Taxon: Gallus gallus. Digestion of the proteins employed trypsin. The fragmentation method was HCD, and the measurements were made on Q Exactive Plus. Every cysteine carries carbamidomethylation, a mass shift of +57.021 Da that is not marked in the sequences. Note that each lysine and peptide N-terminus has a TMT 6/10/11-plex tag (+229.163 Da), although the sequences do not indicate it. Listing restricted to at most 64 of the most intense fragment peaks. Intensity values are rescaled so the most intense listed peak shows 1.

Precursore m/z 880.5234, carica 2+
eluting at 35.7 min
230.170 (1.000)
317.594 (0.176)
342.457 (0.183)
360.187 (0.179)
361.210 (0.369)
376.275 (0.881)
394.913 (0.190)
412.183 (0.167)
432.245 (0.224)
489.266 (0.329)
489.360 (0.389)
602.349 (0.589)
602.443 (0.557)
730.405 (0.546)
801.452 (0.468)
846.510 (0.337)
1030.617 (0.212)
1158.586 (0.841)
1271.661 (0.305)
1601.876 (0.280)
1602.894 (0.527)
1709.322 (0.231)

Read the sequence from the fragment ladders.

Given a precursor m/z of 880.5234 and a charge of 2+, the neutral mass equals 1759.032 Da.

y series, read from the C-terminus, beginning at water plus a proton (19.018):
y1 376.275: +357.257 = K(+229.16)
y2 489.360: +113.085 = L/I
y3 602.443: +113.083 = L/I
y5 846.510: +244.067 = a gap, perhaps D + E
y7 1030.617: +184.107 = a gap, perhaps A + L/I
End of the y ladder to MH+: 729.42 = a stretch of undetermined residues

b series, read from the N-terminus, beginning at a proton (1.007):
b1 361.210: +360.203 = M with the terminal +229.16
b2 432.245: +71.035 = A
b3 489.266: +57.021 = G
b4 602.349: +113.083 = L/I
b5 730.405: +128.056 = Q
b6 801.452: +71.047 = A
b ion 1158.586: +357.134 = a stretch of undetermined residues
MH+ - H2O - last b ion: 583.44 = a stretch of undetermined residues

Between the cleavages of b 801.452 and y 846.510, by the precursor mass: 113.08 = L/I

Combined: MAGLQAL[244.067]LLK. These steps give only the mass of each gap. L is written for L/I.

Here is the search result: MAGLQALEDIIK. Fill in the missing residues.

ED weighs 244.070, for the gap of 244.067.
The peptide's calculated mass is 1759.032 Da.

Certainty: confident, 99%
Matched peaks: 230.170 tag ion; 361.210 b1; 376.275 y1; 432.245 b2; 489.266 b3; 489.360 y2; 602.349 b4; 602.443 y3; 730.405 b5; 801.452 b6; 846.510 y5; 1030.617 y7; 1158.586 b9